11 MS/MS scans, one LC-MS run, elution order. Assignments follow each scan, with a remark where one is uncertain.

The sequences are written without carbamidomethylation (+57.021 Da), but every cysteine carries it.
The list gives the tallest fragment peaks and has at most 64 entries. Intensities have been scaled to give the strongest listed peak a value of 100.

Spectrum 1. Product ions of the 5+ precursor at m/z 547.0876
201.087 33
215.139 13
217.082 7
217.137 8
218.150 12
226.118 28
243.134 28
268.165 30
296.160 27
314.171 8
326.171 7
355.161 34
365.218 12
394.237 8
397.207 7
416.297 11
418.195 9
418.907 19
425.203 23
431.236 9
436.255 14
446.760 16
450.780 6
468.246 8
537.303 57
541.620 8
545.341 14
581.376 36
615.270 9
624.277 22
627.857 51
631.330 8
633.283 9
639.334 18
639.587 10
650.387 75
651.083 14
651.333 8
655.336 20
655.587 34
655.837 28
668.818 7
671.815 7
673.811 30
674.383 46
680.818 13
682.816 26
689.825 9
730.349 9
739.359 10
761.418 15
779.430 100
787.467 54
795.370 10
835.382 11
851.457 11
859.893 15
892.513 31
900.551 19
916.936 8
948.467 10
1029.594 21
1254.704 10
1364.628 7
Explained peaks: y3 at 416.297, y4 at 545.341, y5 at 674.383, y6 at 787.467, y6^2+ at 394.237, y7 at 900.551, y7^2+ at 450.780, y8 at 1029.594, y10 at 1254.704, y10^2+ at 627.857, y10^3+ at 418.907, b3 at 326.171, b13^2+ at 689.825, b14^2+ at 739.359, b13-H2O^2+ at 680.818, b14-H2O^2+ at 730.349, int(PQE) at 355.161, int(PQEL) at 468.246
What it could be:
  IPN[+0.9840]THLVM[+15.9949]HGSSSVPQELLEEIRK, 85%
Intensity explained: 27% | Precursor neutral mass: 2730.402 Da | Stretches of unproven order: I1-N3, T4-S13, P15-Q16, I22-K24

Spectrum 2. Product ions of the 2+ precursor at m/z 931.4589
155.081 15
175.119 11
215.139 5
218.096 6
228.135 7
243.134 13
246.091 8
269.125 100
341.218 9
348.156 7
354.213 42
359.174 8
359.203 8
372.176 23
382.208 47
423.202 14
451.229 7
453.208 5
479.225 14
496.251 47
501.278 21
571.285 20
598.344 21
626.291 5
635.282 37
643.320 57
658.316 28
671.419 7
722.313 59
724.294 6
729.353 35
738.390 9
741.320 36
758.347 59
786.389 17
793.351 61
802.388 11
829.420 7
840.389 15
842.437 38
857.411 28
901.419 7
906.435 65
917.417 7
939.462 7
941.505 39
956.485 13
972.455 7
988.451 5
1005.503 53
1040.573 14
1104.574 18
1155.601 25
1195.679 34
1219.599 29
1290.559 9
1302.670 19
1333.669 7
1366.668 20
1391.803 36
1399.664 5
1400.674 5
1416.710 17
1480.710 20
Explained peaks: y1 at 175.119, y3 at 423.202, y5 at 635.282, y6 at 722.313, y7 at 793.351, y8 at 906.435, y9 at 1005.503, y10 at 1104.574, y11 at 1219.599, y12 at 1366.668, y13 at 1480.710, b2 at 155.081, b3 at 269.125, b4 at 382.208, b5 at 496.251, b6 at 643.320, b7 at 758.347, b8 at 857.411, b9 at 956.485, y3-CH4SO at 359.203, y5-CH4SO at 571.285, y6-CH4SO at 658.316, y7-CH4SO at 729.353, y8-CH4SO at 842.437, y9-CH4SO at 941.505, y10-CH4SO at 1040.573, y11-CH4SO at 1155.601, y12-CH4SO at 1302.670, y13-CH4SO at 1416.710, b5-NH3 at 479.225, b6-NH3 at 626.291, b7-NH3 at 741.320, b8-NH3 at 840.389, b9-NH3 at 939.462, a4 at 354.213, a8 at 829.420, int(NL) at 228.135
What it could be:
  [+26.0157]-AGNLNFDVVIASPDTM[+15.9949]R, 65%
Precursor neutral mass: 1860.903 Da

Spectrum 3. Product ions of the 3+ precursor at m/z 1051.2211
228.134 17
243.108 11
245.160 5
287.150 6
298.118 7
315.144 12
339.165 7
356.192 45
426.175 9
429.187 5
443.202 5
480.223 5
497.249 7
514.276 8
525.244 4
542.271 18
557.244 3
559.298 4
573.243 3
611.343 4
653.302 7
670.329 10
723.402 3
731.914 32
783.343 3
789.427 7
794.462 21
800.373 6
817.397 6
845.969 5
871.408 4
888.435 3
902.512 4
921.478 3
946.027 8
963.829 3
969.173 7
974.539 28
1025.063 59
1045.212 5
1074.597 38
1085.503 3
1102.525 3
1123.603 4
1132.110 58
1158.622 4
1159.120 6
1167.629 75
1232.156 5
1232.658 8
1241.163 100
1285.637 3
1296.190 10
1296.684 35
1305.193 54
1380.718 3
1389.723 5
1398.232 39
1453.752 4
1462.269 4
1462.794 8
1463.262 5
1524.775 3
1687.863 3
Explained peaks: y8 at 794.462, y12^2+ at 611.343, y14^2+ at 731.914, y15^2+ at 789.427, y16^2+ at 845.969, y17^2+ at 902.512, y18^2+ at 946.027, y19^2+ at 974.539, y20^2+ at 1025.063, y21^2+ at 1074.597, y22^2+ at 1132.110, y23^2+ at 1167.629, y24^2+ at 1241.163, y25^2+ at 1305.193, y26^2+ at 1398.232, y27^2+ at 1462.269, b2 at 228.134, b3 at 356.192, b4 at 542.271, b5 at 670.329, b6 at 817.397, b7 at 888.435, b9 at 1102.525, y14-NH3^2+ at 723.402, y22-NH3^2+ at 1123.603, y23-H2O^2+ at 1158.622, y23-NH3^2+ at 1159.120, y24-H2O^2+ at 1232.156, y24-NH3^2+ at 1232.658, y25-H2O^2+ at 1296.190, y25-NH3^2+ at 1296.684, y26-NH3^2+ at 1389.723, y27-NH3^2+ at 1453.752, b3-NH3 at 339.165, b4-NH3 at 525.244, b5-NH3 at 653.302, b6-NH3 at 800.373, b7-NH3 at 871.408, b9-NH3 at 1085.503, a4 at 514.276, precursor-NH3^3+ at 1045.212, int(NQ) at 243.108, int(QW-CO) at 287.150, int(QW) at 315.144, int(NQW) at 429.187, int(QWQ) at 443.202, int(NQWQ) at 557.244
What it could be:
  LNQWQFADVTGSLIDQLGVRDHAAGVALR picked at isotope +1, 99%
Intensity explained: 91% | Precursor neutral mass: 3150.641 Da (M+1 peak) | Stretches of unproven order: L1-N2, Q16-L17, G18-D21, H22-R29

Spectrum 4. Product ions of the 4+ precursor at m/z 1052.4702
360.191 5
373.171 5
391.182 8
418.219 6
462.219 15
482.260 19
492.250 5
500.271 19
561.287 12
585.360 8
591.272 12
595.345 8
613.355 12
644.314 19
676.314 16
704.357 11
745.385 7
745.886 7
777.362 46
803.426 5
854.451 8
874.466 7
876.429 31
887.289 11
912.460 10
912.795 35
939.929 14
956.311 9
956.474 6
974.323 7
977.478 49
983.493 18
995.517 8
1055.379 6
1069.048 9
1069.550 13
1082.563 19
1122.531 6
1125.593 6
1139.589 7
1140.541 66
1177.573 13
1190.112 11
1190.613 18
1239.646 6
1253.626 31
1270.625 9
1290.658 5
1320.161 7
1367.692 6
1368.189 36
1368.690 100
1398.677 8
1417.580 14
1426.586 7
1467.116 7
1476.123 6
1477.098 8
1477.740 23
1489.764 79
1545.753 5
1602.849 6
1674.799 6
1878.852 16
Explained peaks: y3 at 391.182, y4 at 462.219, y5 at 561.287, y6 at 676.314, y7 at 777.362, y8 at 876.429, y9 at 977.478, y10 at 1140.541, y11 at 1253.626, b3 at 418.219, b5 at 644.314, b7 at 854.451, b8 at 983.493, b8^2+ at 492.250, b9 at 1082.563, b10 at 1139.589, b11 at 1270.625, b12 at 1398.677, b13 at 1545.753, b14 at 1674.799, b16 at 1878.852, b16^2+ at 939.929, b25^2+ at 1426.586, b26^2+ at 1476.123, y3-H2O at 373.171, y10-H2O at 1122.531, b25-H2O^2+ at 1417.580, b26-H2O^2+ at 1467.116
What it could be:
  NRFPEPLEVGMQFEGM[+15.9949]PEDGDEEDSVIYTVTDVAEDK picked at isotope +3, 99%
Intensity explained: 45% | Precursor neutral mass: 4205.852 Da (M+3 peak) | Stretches of unproven order: N1-F3, P4-E5, P6-L7, G15-M16, P17-S25, E35-K37

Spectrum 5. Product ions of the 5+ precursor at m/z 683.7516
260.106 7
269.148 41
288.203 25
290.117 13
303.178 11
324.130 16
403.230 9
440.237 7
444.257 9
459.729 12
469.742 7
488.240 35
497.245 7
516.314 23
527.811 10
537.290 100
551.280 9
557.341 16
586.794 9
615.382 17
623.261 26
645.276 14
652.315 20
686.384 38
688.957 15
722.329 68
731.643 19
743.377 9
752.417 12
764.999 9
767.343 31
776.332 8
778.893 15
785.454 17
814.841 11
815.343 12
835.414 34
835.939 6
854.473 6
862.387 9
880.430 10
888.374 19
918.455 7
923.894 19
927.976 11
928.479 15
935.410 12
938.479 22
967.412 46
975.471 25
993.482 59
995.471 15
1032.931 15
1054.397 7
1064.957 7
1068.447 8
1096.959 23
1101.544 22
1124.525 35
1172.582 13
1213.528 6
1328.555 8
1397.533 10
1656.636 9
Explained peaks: y7 at 752.417, y9 at 938.479, y9^2+ at 469.742, y10 at 1101.544, y10^2+ at 551.280, y11 at 1172.582, y11^2+ at 586.794, y14^2+ at 743.377, y15^2+ at 778.893, y18^2+ at 927.976, b4 at 444.257, b5 at 557.341, b6 at 686.384, b7 at 785.454, b8-H2O at 854.473, a3 at 303.178, y18^2+ M+1 at 928.479
What it could be:
  RSSLIEVSEGGAQMLGQIAAELAYGEGLQAHAR picked at isotope +2, 90%
Intensity explained: 20% | Precursor neutral mass: 3413.722 Da (M+2 peak) | Stretches of unproven order: R1-L4, S8-L15, G16-I18, A20-L22, G25-E26, G27-R33

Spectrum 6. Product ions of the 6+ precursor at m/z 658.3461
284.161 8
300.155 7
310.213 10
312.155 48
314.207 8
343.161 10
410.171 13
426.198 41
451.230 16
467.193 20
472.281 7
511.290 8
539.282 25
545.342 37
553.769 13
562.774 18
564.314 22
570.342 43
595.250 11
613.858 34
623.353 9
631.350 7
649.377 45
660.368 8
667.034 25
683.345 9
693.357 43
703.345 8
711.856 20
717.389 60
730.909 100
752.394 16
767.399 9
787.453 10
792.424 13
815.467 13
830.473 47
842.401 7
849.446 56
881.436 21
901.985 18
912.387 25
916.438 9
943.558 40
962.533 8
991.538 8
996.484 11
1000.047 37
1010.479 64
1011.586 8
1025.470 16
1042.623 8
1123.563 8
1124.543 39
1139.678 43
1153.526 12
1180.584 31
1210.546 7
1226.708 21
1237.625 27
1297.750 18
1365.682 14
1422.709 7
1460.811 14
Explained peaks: y4 at 545.342, y5 at 660.368, y6 at 717.389, y7 at 830.473, y8 at 943.558, y8^2+ at 472.281, y9 at 1042.623, y10 at 1139.678, y10^2+ at 570.342, y11 at 1226.708, y11^2+ at 613.858, y12 at 1297.750, y12^2+ at 649.377, y13 at 1460.811, y13^2+ at 730.909, y14^2+ at 787.453, y16^2+ at 901.985, y18^2+ at 1000.047, y18^3+ at 667.034, b3 at 314.207, b9 at 996.484, b10 at 1124.543, b10^2+ at 562.774, b11 at 1237.625, b12 at 1365.682, b12^2+ at 683.345, b13 at 1422.709, b13^2+ at 711.856, b16^2+ at 916.438, y18-NH3^2+ at 991.538, b10-H2O^2+ at 553.769, b13-NH3^2+ at 703.345, int(SPV) at 284.161, int(IPV) at 310.213, int(PVD) at 312.155, int(DNI) at 343.161, int(FFD) at 410.171, int(PVDN) at 426.198, int(GFFD) at 467.193, int(PVDNI) at 539.282
What it could be:
  VLTMDLHADQIQGFFDIPVDNIYASPVLLGDLREK picked at isotope +2, 99%
Intensity explained: 69% | Precursor neutral mass: 3944.033 Da (M+2 peak) | Stretches of unproven order: V1-T3, M4-D9, F14-D16, P18-V19, D20-N21, L32-K35

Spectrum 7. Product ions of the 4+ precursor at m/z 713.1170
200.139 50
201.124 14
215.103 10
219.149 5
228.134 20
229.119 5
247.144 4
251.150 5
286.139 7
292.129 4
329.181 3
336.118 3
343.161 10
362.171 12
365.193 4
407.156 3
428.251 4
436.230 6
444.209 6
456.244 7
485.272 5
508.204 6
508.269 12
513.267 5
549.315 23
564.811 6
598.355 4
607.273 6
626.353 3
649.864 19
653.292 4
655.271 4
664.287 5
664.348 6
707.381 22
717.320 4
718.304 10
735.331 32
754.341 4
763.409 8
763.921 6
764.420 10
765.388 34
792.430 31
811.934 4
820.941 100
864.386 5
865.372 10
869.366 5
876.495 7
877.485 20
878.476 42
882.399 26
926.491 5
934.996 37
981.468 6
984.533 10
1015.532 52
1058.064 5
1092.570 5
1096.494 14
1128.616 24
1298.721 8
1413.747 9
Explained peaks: y2 at 365.193, y3 at 436.230, y4 at 549.315, y6 at 765.388, y7 at 878.476, y8 at 1015.532, y8^2+ at 508.269, y9 at 1128.616, y9^2+ at 564.811, y11 at 1298.721, y11^2+ at 649.864, y12 at 1413.747, y12^2+ at 707.381, y13^2+ at 763.921, y14^2+ at 792.430, y15^2+ at 820.941, y16^2+ at 877.485, y17^2+ at 934.996, y18^2+ at 984.533, y19^2+ at 1058.064, b2 at 228.134, b3 at 329.181, b4 at 444.209, b5 at 607.273, b7 at 735.331, b8 at 882.399, b9 at 981.468, b10 at 1096.494, y15-H2O^2+ at 811.934, y17-NH3^2+ at 926.491, b7-H2O at 717.320, b7-NH3 at 718.304, b8-H2O at 864.386, b8-NH3 at 865.372, a2 at 200.139, int(DL-CO) at 201.124, int(VD) at 215.103, int(FV-CO) at 219.149, int(DL) at 229.119, int(FV) at 247.144, int(LH) at 251.150, int(DLG) at 286.139, int(YGA) at 292.129, int(DYG) at 336.118, int(DLGG) at 343.161, int(FVD) at 362.171, int(DYGA) at 407.156, y13^2+ M+1 at 764.420
What it could be:
  NITDYGAFVDLGGIDGLLHITDLAW[+3.9949]R, 85%
Intensity explained: 90% | Precursor neutral mass: 2848.439 Da | Stretches of unproven order: N1-I2, G6-A7, G16-L17, T21-D22, W25-R26

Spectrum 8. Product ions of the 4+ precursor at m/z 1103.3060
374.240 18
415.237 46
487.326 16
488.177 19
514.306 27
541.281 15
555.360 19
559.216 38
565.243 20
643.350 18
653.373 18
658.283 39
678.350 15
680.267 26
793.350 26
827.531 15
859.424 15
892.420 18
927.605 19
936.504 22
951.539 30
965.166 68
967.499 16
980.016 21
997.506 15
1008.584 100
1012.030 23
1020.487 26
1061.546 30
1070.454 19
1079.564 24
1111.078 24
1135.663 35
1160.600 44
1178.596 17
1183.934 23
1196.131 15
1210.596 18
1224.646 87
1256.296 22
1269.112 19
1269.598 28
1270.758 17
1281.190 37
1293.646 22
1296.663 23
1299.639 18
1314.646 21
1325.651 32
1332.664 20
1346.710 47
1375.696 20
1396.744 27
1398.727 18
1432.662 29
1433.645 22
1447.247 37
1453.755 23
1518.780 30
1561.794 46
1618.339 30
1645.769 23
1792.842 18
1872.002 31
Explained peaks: y5 at 653.373, y8 at 951.539, y10 at 1135.663, y17^2+ at 980.016, y18^2+ at 1061.546, y19^2+ at 1111.078, y21^2+ at 1196.131, y22^2+ at 1224.646, y23^2+ at 1281.190, y24^2+ at 1346.710, y26^2+ at 1453.755, y28^2+ at 1561.794, y29^2+ at 1618.339, y32^3+ at 1183.934, b4 at 415.237, b5 at 514.306, b6 at 643.350, b8 at 859.424, b12-NH3 at 1269.598
What it could be:
  AVLMVESEAN[+0.9840]QLSEDVMLGAVVYGHEQMQIAINAIHELVR picked at isotope +2, 75%
  AVLMVESEANQ[+0.9840]LSEDVMLGAVVYGHEQMQIAINAIHELVR picked at isotope +2, 10%
Precursor neutral mass: 4409.195 Da (M+2 peak)

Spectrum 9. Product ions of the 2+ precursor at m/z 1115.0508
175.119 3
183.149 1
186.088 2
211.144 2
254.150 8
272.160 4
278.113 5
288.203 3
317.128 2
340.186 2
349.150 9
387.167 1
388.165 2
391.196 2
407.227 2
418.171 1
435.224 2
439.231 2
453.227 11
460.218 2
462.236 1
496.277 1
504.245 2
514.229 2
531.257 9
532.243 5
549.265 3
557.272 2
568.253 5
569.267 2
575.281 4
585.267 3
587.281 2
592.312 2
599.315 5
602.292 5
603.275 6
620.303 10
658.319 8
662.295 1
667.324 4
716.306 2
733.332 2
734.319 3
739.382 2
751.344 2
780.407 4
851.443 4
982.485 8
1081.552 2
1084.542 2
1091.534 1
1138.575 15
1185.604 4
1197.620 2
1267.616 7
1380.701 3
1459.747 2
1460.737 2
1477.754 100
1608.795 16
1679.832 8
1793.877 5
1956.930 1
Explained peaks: y1 at 175.119, y3 at 453.227, y4 at 568.253, y5 at 667.324, y6 at 780.407, y7 at 851.443, y8 at 982.485, y9 at 1081.552, y10 at 1138.575, y11 at 1267.616, y12 at 1380.701, y13 at 1477.754, y13^2+ at 739.382, y14 at 1608.795, y15 at 1679.832, y16 at 1793.877, y17 at 1956.930, b3 at 272.160, b4 at 435.224, b5 at 549.265, b6 at 620.303, b7 at 751.344, y13-H2O at 1459.747, y13-NH3 at 1460.737, b3-H2O at 254.150, b5-H2O at 531.257, b5-NH3 at 532.243, b6-H2O at 602.292, b6-NH3 at 603.275, b7-H2O at 733.332, b7-NH3 at 734.319, a4 at 407.227, a6 at 592.312, int(PL-CO) at 183.149, int(NA) at 186.088, int(PL) at 211.144, int(YN) at 278.113, int(NAM) at 317.128, int(PLE) at 340.186, int(YNA) at 349.150, int(IYN) at 391.196, int(IYNA) at 462.236, int(PLEGV) at 496.277
What it could be:
  ASIYNAMPLEGVMALVDFMR picked at isotope +1, 99%
Intensity explained: 85% | Precursor neutral mass: 2228.087 Da (M+1 peak) | Stretches of unproven order: A1-I3, F18-M19

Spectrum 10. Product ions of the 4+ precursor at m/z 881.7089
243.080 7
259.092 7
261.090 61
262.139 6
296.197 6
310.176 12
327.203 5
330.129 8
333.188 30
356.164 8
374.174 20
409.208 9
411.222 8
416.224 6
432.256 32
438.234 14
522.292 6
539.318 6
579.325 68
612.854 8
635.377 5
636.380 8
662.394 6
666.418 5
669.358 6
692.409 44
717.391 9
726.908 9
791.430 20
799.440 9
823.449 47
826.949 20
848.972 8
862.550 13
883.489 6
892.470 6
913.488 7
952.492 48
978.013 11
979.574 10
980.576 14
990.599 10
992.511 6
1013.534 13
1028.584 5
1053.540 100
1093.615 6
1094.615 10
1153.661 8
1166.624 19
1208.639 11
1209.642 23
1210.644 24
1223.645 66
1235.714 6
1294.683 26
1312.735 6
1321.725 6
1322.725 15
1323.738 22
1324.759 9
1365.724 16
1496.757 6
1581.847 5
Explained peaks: y3 at 333.188, y4 at 432.256, y5 at 579.325, y6 at 692.409, y7 at 823.449, y8 at 952.492, y9 at 1053.540, y10 at 1166.624, y11 at 1223.645, y12 at 1294.683, y13 at 1365.724, y14 at 1496.757, b2 at 261.090, b3 at 374.174, b6 at 669.358, b11 at 1235.714, b14^2+ at 799.440, b15^2+ at 848.972, b16^2+ at 913.488, b17^2+ at 978.013, b18^2+ at 1013.534, b2-H2O at 243.080, b3-H2O at 356.164, b9-NH3 at 992.511, int(EE) at 259.092, int(PVV) at 296.197, int(EEA) at 330.129, int(PVVD) at 411.222, int(PVVDK) at 539.318
What it could be:
  EMLPVVDKPLIQYAVEEAMAAGITEMIFVTGR picked at isotope +2, 99%
Intensity explained: 66% | Precursor neutral mass: 3522.806 Da (M+2 peak) | Stretches of unproven order: E1-M2, P4-V6, D7-I11, Q12-A14, T30-R32

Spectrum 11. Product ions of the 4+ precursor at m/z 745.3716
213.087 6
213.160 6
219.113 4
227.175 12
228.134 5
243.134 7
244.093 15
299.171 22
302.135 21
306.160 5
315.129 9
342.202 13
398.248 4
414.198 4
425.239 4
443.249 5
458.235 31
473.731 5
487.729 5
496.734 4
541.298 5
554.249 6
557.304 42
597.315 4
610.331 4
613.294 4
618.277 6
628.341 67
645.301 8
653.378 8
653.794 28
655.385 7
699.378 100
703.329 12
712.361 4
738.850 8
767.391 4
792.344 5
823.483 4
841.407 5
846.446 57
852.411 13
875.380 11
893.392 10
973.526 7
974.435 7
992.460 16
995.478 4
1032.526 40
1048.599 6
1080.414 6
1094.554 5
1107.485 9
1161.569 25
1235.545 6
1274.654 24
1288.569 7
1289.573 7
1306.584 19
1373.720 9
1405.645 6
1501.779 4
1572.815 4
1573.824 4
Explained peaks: y3 at 302.135, y4 at 458.235, y5 at 557.304, y6 at 628.341, y7 at 699.378, y8 at 846.446, y9 at 1032.526, y10 at 1161.569, y11 at 1274.654, y12 at 1373.720, y13 at 1501.779, y14 at 1572.815, b2 at 227.175, b3 at 342.202, b4 at 443.249, b7 at 792.344, b8 at 893.392, b9 at 992.460, b10 at 1107.485, b11 at 1235.545, b12 at 1306.584, b13 at 1405.645, y6-H2O at 610.331, y6-NH3^2+ at 306.160, b4-H2O at 425.239, b8-H2O at 875.380, b12-H2O at 1288.569, int(PD) at 213.087, int(VL) at 213.160, int(FA) at 219.113, int(QV) at 228.134, int(LE) at 243.134, int(DQ) at 244.093, int(QAV) at 299.171, int(DQA) at 315.129, int(AAVR) at 398.248, int(VDQA) at 414.198, b12-H2O M+1 at 1289.573, y14 M+1 at 1573.824
What it could be:
  LLDTSDM[+15.9949]TVDQAVAQVLEWFAAVRPDA picked at isotope +1, 99%
Intensity explained: 79% | Precursor neutral mass: 2977.457 Da (M+1 peak) | Stretches of unproven order: S5-M7, P25-A27

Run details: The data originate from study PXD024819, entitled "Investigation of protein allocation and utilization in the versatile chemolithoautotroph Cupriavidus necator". Sampled organism(s): Cupriavidus necator H16. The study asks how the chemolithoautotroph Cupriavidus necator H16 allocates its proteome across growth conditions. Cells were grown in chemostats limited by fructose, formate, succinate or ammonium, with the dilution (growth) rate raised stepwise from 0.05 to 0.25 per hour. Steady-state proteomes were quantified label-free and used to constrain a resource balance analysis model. The digest was prepared with trypsin. Instrument: Q Exactive HF; fragmentation: HCD.